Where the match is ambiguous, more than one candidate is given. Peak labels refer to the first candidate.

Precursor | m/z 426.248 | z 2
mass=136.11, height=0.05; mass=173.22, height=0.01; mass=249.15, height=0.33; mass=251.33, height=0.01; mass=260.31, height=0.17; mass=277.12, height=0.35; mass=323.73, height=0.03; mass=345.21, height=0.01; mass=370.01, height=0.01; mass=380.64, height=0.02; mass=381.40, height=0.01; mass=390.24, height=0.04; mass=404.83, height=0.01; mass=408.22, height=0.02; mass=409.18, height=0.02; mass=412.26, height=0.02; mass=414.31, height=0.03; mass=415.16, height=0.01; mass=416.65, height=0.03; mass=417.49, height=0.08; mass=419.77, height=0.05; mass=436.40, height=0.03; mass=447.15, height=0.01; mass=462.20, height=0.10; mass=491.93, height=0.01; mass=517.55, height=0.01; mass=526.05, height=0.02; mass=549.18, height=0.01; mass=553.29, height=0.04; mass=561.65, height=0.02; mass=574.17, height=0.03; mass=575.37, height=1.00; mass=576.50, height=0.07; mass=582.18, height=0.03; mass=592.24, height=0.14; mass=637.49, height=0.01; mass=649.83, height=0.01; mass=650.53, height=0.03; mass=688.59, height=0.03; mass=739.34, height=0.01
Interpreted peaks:
  260.31 y2
  462.20 y4
  575.37 y5
  688.59 y6
  277.12 b2
  390.24 b3
  592.24 b5
  574.17 b5-H2O
  249.15 a2
  417.49 p-H2O(2+)
  576.50 y5 M+1
Peptide: YLLSDIK 0.85
Mods: none; Formula: C40H66N8O12; Monoisotopic mass: 850.4800 Da; Matched intensity: 79%; Cleavages seen: 4 of 6; Neutral mass: 850.481 Da; Order taken from the database: S4-D5, I6-K7

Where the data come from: The peptides come from proteins digested with trypsin. Fragment masses are of low resolution, good to about 0.5 m/z.